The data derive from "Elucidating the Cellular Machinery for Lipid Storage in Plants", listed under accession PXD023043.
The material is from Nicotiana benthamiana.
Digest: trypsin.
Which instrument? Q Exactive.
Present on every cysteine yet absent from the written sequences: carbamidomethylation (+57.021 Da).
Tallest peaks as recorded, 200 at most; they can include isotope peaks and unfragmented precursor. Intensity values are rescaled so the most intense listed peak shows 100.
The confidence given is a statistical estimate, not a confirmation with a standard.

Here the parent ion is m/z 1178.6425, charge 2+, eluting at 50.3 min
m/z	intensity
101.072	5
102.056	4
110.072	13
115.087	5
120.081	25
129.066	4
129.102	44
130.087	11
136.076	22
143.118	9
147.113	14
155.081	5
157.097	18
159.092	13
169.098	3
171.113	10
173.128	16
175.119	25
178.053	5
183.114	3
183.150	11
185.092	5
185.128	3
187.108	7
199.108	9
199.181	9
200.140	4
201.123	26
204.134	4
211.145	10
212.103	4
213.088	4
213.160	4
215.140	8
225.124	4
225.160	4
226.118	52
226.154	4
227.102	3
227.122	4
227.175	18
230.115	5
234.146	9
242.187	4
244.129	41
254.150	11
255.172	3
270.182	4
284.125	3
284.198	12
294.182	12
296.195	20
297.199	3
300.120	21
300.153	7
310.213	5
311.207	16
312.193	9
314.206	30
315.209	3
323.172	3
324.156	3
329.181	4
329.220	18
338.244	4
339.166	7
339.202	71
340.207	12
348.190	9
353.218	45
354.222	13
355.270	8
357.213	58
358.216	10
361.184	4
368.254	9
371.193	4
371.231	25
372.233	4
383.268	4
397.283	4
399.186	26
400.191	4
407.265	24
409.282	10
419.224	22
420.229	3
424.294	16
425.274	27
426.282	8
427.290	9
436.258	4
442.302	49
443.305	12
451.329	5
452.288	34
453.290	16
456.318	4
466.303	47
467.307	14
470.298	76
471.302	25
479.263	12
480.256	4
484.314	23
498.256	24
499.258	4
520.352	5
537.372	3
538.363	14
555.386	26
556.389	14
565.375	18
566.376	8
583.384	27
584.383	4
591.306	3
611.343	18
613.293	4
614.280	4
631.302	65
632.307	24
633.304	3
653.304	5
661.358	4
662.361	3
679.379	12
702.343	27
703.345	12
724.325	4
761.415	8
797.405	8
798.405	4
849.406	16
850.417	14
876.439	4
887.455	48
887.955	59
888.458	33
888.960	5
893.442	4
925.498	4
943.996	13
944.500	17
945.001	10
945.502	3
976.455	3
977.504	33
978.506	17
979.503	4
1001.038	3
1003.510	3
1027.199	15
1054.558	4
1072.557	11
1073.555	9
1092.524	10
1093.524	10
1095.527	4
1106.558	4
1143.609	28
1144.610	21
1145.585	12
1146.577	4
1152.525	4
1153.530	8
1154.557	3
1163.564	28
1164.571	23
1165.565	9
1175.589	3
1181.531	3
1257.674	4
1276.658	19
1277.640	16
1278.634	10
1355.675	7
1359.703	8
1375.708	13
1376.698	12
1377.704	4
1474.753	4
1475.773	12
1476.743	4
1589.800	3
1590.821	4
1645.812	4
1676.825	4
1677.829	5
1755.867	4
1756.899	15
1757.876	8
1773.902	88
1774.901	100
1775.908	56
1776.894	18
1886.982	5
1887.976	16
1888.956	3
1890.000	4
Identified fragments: y1+ +K = 147.113 | y2+ +S = 234.146 | y3+ +N = 348.190 | y4+ +A = 419.224 | y6+ +PD = 631.302 | y7+ +A = 702.343 | y8+ +F = 849.406 | y9+ +K = 977.504 | y10+ +D = 1092.524 | y11+ +A = 1163.564 | y12+ +I = 1276.658 | y13+ +V = 1375.708 | y15+ +DV = 1589.800 | y16+ +S = 1676.825 | y17+ +P = 1773.902 | y17++ = 887.455 | y18+ +L = 1886.982 | y18++ = 943.996 | b2+ +GV = 157.097 | b3+ +S = 244.129 | b4+ +L = 357.213 | b5+ +L = 470.298 | b6+ +L = 583.384 | y1-NH3+ = 130.087 | y6-H2O+ = 613.293 | y6-NH3+ = 614.280 | y17-H2O+ = 1755.867 | b3-H2O+ = 226.118 | b4-H2O+ = 339.202 | b5-H2O+ = 452.288 | b6-H2O+ = 565.375 | a2+ = 129.102 | a4+ = 329.220 | a5+ = 442.302 | a6+ = 555.386 | internal AP = 169.098 | internal SL-CO = 173.128 | internal SL-H2O = 183.114 | internal LP-CO = 183.150 | internal PS = 185.092 | internal IA = 185.128 | internal VS = 187.108 | internal LL-CO = 199.181 | internal SL = 201.123 | internal LP = 211.145 | internal PD = 213.088 | internal VI = 213.160 | internal LL = 227.175 | internal APD = 284.125 | internal VIA = 284.198 | internal SLL-H2O = 296.195 | internal PSD = 300.120 | internal IAD = 300.153 | internal SLL = 314.206 | internal VVIA = 383.268 | internal PSDV = 399.186 | internal SLLL = 427.290 | internal PSDVV = 498.256 | internal PSDVVI = 611.343 | immonium F = 120.081 | b3-H2O+ 13C = 227.122 | internal SLL-H2O 13C = 297.199 | internal SLL 13C = 315.209 | b4-H2O+ 13C = 340.207 | b4+ 13C = 358.216 | internal PSDV 13C = 400.191 | y4+ 13C = 420.229 | a5+ 13C = 443.305 | b5-H2O+ 13C = 453.290 | b5+ 13C = 471.302 | internal PSDVV 13C = 499.258 | a6+ 13C = 556.389 | b6-H2O+ 13C = 566.376 | b6+ 13C = 584.383 | y6+ 13C = 632.307 | y6+ 13C2 = 633.304 | y7+ 13C = 703.345 | y8+ 13C = 850.417 | y17++ 13C = 887.955 | y17++ 13C2 = 888.458 | y17++ 13C3 = 888.960 | y18++ 13C = 944.500 | y18++ 13C2 = 945.001 | y18++ 13C3 = 945.502 | y9+ 13C = 978.506 | y9+ 13C2 = 979.503 | y10+ 13C = 1093.524 | y11+ 13C = 1164.571 | y11+ 13C2 = 1165.565 | y16+ 13C = 1677.829 | y17+ 13C = 1774.901 | y17+ 13C2 = 1775.908
Matches:
  GVSLLLPSDVVIADKFAPDANSK - very strong
PTMs: none
Theoretical neutral mass: 2355.2686 Da
Matched intensity: 66%
Bonds covered: 19 of 22
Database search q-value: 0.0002